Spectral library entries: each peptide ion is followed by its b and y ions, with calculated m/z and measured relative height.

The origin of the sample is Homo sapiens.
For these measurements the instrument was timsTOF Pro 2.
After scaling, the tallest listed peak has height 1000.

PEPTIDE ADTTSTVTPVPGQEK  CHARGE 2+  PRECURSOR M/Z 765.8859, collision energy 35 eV
[558.29, 686] y5
[577.25, 608] b6
[676.31, 402] b7
[754.41, 667] y7
[777.36, 716] b8
[855.46, 804] y8
[954.53, 1000] y9
[973.48, 833] b10
[1055.57, 559] y10
[1142.61, 539] y11
[1243.65, 500] y12

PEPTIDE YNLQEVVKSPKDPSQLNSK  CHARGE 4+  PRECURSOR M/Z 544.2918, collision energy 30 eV
[234.14, 479] y2
[278.11, 816] b2
[348.19, 450] y3
[387.21, 651] y7²⁺
[391.20, 468] b3
[444.72, 574] y8²⁺
[461.27, 533] y4
[487.77, 674] b8²⁺
[508.77, 65] y9²⁺
[519.26, 509] b4
[557.30, 722] y10²⁺
[579.81, 1000] b10²⁺
[589.33, 349] y5
[600.81, 728] y11²⁺
[643.86, 183] b11²⁺
[648.30, 325] b5
[664.86, 811] y12²⁺
[676.36, 580] y6
[714.40, 604] y13²⁺
[773.42, 225] y7
[828.45, 556] y15²⁺
[857.44, 450] b15²⁺
[888.44, 473] y8
[892.48, 870] y16²⁺
[1016.54, 515] y9
[1113.59, 361] y10
[1158.62, 296] b10
[1200.62, 373] y11
[1427.79, 373] y13

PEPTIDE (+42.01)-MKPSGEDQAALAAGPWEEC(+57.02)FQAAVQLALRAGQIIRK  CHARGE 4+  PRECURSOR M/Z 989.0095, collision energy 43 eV
[486.24, 163] b4
[493.72, 167] b9²⁺
[529.23, 1000] b10²⁺
[585.78, 561] b11²⁺
[621.30, 469] b12²⁺
[656.81, 347] b13²⁺
[672.30, 665] b6
[683.94, 477] y12²⁺
[685.32, 297] b14²⁺
[768.99, 389] y14²⁺
[787.33, 347] b7
[868.54, 84] y16²⁺
[915.39, 385] b8
[941.60, 464] y8
[942.07, 276] y17²⁺
[986.42, 498] b9
[1022.09, 485] y18²⁺
[1057.46, 347] b10
[1086.61, 490] y19²⁺
[1151.13, 280] y20²⁺
[1170.55, 573] b11
[1241.58, 188] b12
[1244.17, 167] y21²⁺
[1292.69, 314] y22²⁺
[1312.62, 339] b13
[1321.21, 464] y23²⁺
[1356.72, 301] y24²⁺
[1369.64, 209] b14
[1392.24, 385] y25²⁺
[1448.78, 151] y26²⁺
[1506.72, 230] b28²⁺

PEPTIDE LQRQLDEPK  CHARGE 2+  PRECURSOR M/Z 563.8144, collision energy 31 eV
[244.17, 215] y2
[373.21, 171] y3
[398.25, 312] b3
[639.39, 223] b5
[729.38, 152] y6
[754.42, 773] b6
[883.46, 1000] b7
[885.48, 227] y7

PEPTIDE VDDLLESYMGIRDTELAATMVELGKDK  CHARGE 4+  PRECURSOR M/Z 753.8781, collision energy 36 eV
[330.13, 427] b3
[443.21, 275] b4
[560.34, 327] y5
[689.38, 649] y6
[753.40, 444] y14²⁺
[788.45, 1000] y7
[974.01, 474] y18²⁺
[1162.61, 491] y11
[1164.58, 825] y21²⁺

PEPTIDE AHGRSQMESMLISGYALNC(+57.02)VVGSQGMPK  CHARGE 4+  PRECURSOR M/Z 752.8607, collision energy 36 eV
[375.21, 588] y3
[432.23, 370] y4
[492.72, 1000] b9²⁺
[531.76, 249] y10²⁺
[558.24, 994] b10²⁺
[614.78, 315] b11²⁺
[637.32, 461] b6
[647.32, 400] y6
[671.32, 921] b12²⁺
[704.34, 970] y7
[714.84, 746] b13²⁺
[743.35, 770] b14²⁺
[762.37, 388] y14²⁺
[803.41, 370] y8
[824.88, 764] b15²⁺
[860.40, 570] b16²⁺
[897.40, 55] b8
[902.48, 358] y9
[916.94, 764] b17²⁺
[973.96, 182] b18²⁺
[1062.51, 188] y10
[1176.55, 558] y11
[1228.56, 285] b11
[1341.64, 224] b12

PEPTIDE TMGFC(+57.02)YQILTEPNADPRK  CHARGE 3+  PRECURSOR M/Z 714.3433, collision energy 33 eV
[290.12, 282] b3
[399.22, 718] y7²⁺
[400.27, 604] y3
[514.26, 396] y9²⁺
[515.29, 339] y4
[570.80, 510] y10²⁺
[586.33, 375] y5
[597.22, 384] b5
[627.35, 371] y11²⁺
[691.38, 710] y12²⁺
[772.91, 486] y13²⁺
[797.43, 465] y7
[852.92, 522] y14²⁺
[888.34, 257] b7
[926.46, 392] y15²⁺
[926.47, 449] y8
[954.97, 1000] y16²⁺
[1001.42, 335] b8
[1020.49, 522] y17²⁺
[1027.52, 449] y9
[1114.51, 318] b9
[1140.60, 192] y10
[1215.55, 237] b10
[1253.68, 212] y11
[1381.74, 171] y12

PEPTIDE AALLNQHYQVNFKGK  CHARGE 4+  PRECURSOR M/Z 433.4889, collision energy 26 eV
[332.23, 514] y3
[479.30, 782] y4
[483.29, 317] b5
[492.27, 753] y8²⁺
[560.80, 1000] y9²⁺
[593.34, 683] y5
[624.83, 726] y10²⁺
[692.41, 591] y6
[738.39, 451] y12²⁺
[820.47, 479] y7
[983.53, 690] y8
[1120.59, 63] y9

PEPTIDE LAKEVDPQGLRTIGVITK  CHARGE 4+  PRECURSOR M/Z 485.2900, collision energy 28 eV
[248.16, 378] y2
[361.24, 627] y3
[442.27, 637] b4
[444.29, 363] y8²⁺
[500.83, 348] y9²⁺
[529.34, 1000] y10²⁺
[541.33, 418] b5
[593.37, 313] y11²⁺
[641.90, 104] y12²⁺
[656.36, 562] b6
[699.41, 527] y13²⁺
[711.41, 781] b13²⁺
[753.41, 313] b7
[1057.67, 383] y10
[1282.78, 368] y12

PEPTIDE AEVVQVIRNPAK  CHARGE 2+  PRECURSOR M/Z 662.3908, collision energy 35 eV
[300.16, 754] b3
[315.20, 539] y3
[399.22, 359] b4
[429.25, 744] y4
[527.28, 241] b5
[585.35, 313] y5
[626.35, 692] b6
[698.43, 882] y6
[739.43, 539] b7
[797.50, 1000] y7
[895.54, 502] b8
[925.56, 308] y8
[1009.58, 580] b9
[1024.63, 651] y9
[1123.69, 318] y10
[1177.67, 205] b11

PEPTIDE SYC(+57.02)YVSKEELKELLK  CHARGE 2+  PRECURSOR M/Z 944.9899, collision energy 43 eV
[373.28, 508] y3
[411.13, 658] b3
[502.32, 1000] y4
[574.20, 278] b4
[630.42, 262] y5
[760.30, 283] b6
[1001.59, 396] y8
[1129.68, 412] y9
[1216.71, 235] y10
[1478.85, 369] y12

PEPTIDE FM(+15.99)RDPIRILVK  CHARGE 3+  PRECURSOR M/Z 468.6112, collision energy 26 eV
[419.80, 829] y7²⁺
[466.74, 396] b7²⁺
[472.35, 243] y4
[523.28, 358] b8²⁺
[566.24, 620] b4
[579.83, 591] b9²⁺
[628.45, 152] y5
[628.88, 265] y10²⁺
[629.36, 1000] b10²⁺
[663.29, 233] b5
[953.61, 150] y8

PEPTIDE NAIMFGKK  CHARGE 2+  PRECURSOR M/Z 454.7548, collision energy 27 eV
[332.23, 598] y3
[479.30, 435] y4
[610.34, 690] y5
[723.42, 1000] y6
[794.46, 348] y7

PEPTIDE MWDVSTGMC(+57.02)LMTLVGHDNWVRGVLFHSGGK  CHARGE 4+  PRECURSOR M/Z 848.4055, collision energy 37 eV
[316.66, 114] y6²⁺
[318.13, 312] b2
[348.19, 190] y4
[373.20, 131] y7²⁺
[433.15, 1000] b3
[485.25, 241] y5
[532.22, 250] b4
[619.25, 241] b5
[720.30, 250] b6
[745.40, 196] y7
[777.32, 210] b7
[844.47, 435] y8
[854.94, 119] y15²⁺
[883.45, 358] y16²⁺
[901.49, 310] y9
[908.36, 176] b8
[910.40, 114] b16²⁺
[932.98, 142] y17²⁺
[989.52, 222] y18²⁺
[1040.05, 199] y19²⁺
[1057.59, 290] y10
[1105.57, 170] y20²⁺
[1162.11, 134] y21²⁺
[1242.13, 281] y22²⁺
[1307.65, 176] y23²⁺
[1336.16, 156] y24²⁺
[1413.57, 142] b12